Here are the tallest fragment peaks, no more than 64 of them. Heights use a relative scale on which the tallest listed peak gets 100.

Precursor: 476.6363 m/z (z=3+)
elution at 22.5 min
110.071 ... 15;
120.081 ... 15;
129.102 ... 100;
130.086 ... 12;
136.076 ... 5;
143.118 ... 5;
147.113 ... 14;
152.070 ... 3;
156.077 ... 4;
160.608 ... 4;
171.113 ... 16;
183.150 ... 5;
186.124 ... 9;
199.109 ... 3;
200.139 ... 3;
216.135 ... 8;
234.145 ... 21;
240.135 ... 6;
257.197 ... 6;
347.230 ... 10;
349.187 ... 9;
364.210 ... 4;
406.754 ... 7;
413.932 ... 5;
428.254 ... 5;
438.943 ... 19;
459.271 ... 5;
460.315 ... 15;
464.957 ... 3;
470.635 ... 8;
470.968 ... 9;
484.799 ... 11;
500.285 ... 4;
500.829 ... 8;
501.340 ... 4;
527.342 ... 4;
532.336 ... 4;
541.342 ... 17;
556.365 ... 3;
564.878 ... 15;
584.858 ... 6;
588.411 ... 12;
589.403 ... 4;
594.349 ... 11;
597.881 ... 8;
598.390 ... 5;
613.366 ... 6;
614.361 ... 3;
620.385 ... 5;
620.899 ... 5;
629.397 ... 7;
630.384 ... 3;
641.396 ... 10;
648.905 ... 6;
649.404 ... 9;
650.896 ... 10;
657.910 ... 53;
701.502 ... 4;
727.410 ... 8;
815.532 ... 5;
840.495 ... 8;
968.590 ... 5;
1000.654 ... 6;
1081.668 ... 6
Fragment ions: 129.102 y1-18, 130.086 y1-17, 143.118 a2, 147.113 y1, 171.113 b2, 186.124 KG internal, 216.135 y2-18, 234.145 y2, 347.230 y3, 364.210 b7^2, 428.254 b4, 438.943 y12^3, 460.315 y4, 470.635 precursor-18^3, 470.968 precursor-18^3 13C, 484.799 b9^2, 500.829 y9^2, 532.336 b10-18^2, 541.342 b10^2, 556.365 y10-17^2, 564.878 y10^2, 588.411 y5, 597.881 b11^2, 613.366 b6, 629.397 y11^2, 641.396 b12^2, 648.905 y12-18^2, 649.404 y12-18^2 13C, 657.910 y12^2, 727.410 b7, 815.532 y7, 840.495 b8, 968.590 b9, 1000.654 y9, 1081.668 b10
Suggested sequence: LGEKGKNIKIISK
How sure: 99%
Monoisotopic mass: 1426.8871 Da; Share of listed intensity explained: 73%; Bonds covered: 11 of 12; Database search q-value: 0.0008; Protein match: Pyruvate kinase PKM (PKM, P14618); Residues: 258-270; Order not shown by the fragments: G5-K6

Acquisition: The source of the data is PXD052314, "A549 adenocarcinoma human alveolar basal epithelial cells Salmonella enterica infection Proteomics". Species listed for the study: Escherichia coli and Homo sapiens. Recorded for this sample: strain: A549; material: cells. Enzyme: none (no digestion step). Instrument: Orbitrap Exploris 480; fragmentation: HCD.